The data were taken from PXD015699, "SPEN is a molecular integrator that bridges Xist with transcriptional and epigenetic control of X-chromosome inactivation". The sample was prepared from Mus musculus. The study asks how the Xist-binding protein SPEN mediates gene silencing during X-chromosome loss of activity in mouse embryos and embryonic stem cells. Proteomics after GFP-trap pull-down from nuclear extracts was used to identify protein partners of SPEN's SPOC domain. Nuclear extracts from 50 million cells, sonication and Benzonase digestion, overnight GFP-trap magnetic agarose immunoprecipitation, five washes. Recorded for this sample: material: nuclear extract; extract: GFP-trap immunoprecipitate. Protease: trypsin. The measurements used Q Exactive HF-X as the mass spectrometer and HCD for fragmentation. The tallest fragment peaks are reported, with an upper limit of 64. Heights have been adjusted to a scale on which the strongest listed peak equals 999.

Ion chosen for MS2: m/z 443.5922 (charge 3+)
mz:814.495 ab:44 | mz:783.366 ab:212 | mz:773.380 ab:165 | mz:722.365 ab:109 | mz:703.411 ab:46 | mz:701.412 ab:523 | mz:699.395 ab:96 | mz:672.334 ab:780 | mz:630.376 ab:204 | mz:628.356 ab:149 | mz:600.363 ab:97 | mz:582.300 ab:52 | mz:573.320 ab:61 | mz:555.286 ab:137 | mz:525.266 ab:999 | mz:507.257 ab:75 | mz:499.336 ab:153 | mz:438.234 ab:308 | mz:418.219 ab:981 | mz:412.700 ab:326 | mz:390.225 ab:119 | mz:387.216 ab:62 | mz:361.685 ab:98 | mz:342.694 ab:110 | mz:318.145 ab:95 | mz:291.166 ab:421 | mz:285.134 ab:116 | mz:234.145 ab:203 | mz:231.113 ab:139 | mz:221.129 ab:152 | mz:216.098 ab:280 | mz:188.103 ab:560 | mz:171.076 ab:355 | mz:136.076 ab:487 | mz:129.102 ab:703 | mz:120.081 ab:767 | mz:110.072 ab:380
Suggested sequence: RNFPIAMVRPK
ID confidence: 0.99
Modifications: none
Precursor error: +0.1 ppm
Intensity explained: 38%
Backbone bonds with an ion: 5 of 10
Protein's organism: Mus musculus
Stretches of unproven order: R1-F3, V8-K11
Peak assignments: Imm-F = 120.08 | y(1)-H2O = 129.10 | y(6)-NH3++ = 342.69 | int(MVR) = 387.22 | a(3) = 390.23 | b(3) = 418.22 | y(4) = 499.34 | a(5) = 600.36 | b(5) = 628.36 | y(5) = 630.38 | b(6) = 699.40 | y(6) = 701.41 | y(7) = 814.50
Likely also present: NTFSFGSK (2+), giving b(2) = 216.10 | y(2) = 234.15 | y(3) = 291.17 | y(4) = 438.23 | y(5) = 525.27 | y(6) = 672.33 | y(7) = 773.38